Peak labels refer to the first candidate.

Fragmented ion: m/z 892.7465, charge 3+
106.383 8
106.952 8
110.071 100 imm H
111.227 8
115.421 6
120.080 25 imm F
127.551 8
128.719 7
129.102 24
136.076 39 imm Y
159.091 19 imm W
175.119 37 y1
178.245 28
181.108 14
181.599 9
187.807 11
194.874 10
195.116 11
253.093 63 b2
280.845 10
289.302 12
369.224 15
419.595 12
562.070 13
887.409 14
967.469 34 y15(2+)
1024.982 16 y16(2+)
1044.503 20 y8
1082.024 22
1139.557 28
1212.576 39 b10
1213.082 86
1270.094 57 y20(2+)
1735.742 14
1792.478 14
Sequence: HDFDIDALREAWYETSYLFER
Probability correct: 0.90
Molecular formula: C123H170N30O38
Precursor mass error: -4.3 ppm
Bonds covered: 7 of 20
Source protein: Phosphoribosylformylglycinamidine synthase (purL, A0A2G8IAN7)
Location: 925-945
Residues whose order the peaks leave open: F3-I5, A7-E10, A11-Y13, E14-E20

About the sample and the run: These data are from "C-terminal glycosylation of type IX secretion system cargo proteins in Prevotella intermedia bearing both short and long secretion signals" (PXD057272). Species of origin: Prevotella intermedia ATCC 25611 = DSM 20706. Recorded for this sample: strain: ATCC 25611; medium: brain-heart infusion and tryptic soy broth with hemin, vitamin K and cysteine; time: 24 h growth. The protease here was trypsin. Analysis was carried out on Orbitrap Fusion Lumos.